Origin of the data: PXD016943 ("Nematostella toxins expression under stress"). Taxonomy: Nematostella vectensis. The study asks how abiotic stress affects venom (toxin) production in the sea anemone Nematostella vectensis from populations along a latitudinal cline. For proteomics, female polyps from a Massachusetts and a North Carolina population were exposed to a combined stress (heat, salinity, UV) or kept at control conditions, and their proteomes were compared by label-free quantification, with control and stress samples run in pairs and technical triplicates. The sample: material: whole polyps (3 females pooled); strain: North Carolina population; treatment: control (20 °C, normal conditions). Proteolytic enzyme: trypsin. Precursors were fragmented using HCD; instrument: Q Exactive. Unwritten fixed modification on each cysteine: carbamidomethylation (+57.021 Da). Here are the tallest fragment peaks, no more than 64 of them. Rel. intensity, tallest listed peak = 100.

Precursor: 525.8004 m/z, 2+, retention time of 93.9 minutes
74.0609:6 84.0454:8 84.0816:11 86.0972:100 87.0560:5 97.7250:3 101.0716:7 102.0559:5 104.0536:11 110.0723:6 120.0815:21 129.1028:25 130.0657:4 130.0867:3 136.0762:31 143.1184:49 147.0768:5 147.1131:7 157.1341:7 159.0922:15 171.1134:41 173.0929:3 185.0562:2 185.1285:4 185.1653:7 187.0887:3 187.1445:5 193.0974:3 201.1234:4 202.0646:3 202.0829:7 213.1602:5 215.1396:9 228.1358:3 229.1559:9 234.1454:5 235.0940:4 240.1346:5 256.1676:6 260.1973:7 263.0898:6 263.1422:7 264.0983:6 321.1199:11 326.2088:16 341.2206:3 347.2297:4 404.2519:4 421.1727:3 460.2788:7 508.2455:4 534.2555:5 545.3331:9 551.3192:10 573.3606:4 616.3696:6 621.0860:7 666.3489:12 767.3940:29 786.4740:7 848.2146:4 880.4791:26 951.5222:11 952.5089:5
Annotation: 147.1131 [y1+]; 234.1454 [y2+]; 347.2297 [y3+]; 404.2519 [y4+]; 551.3192 [y5+]; 666.3489 [y6+]; 767.3940 [y7+]; 880.4791 [y8+]; 951.5222 [y9+]; 171.1134 [b2+]; 129.1028 [y1-H2O+]; 130.0867 [y1-NH3+]; 143.1184 [a2+]; 157.1341 [internal AL-CO]; 185.1285 [internal AL]; 187.1445 [internal LT-CO]; 201.1234 [internal LS]; 215.1396 [internal LT]; 421.1727 [internal TDFG]; 74.0609 [imm T]; 84.0816 [imm K-NH3]; 86.0972 [imm L/I]; 120.0815 [imm F]
Top candidate: VALTDFGLSK
How sure: firm
Theoretical neutral mass: 1049.5757 Da
Precursor mass error: +10.0 ppm
Share of listed intensity explained: 59%
Cleavages seen: 9 of 9
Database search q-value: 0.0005
Observed mass: 1049.586 Da